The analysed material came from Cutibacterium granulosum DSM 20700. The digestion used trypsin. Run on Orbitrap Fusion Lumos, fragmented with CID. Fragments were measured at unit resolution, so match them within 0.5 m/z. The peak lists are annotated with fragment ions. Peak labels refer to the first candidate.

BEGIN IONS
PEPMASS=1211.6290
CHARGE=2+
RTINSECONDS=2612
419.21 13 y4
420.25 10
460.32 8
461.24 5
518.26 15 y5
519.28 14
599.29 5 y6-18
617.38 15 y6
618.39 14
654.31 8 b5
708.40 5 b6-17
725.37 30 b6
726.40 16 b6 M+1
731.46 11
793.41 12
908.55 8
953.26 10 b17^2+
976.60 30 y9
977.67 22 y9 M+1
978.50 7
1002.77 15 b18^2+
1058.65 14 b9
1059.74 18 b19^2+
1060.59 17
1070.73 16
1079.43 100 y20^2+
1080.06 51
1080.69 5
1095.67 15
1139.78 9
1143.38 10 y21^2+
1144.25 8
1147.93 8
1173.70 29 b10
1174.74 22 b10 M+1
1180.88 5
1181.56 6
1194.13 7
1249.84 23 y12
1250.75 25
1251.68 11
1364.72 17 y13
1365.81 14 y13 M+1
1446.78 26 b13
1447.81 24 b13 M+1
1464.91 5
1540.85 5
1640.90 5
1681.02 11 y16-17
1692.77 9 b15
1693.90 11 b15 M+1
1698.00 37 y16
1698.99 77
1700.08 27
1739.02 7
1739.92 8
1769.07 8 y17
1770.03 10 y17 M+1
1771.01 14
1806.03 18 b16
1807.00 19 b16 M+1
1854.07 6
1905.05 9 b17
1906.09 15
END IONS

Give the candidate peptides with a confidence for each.
HKPQYAPHVDTGDFVIVVNASK - 0.99

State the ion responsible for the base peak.
m/z 1079.43 is labelled y20^2+, which refers to the last 20 residues (PQYAPHVDTGDFVIVVNASK), charge 2+.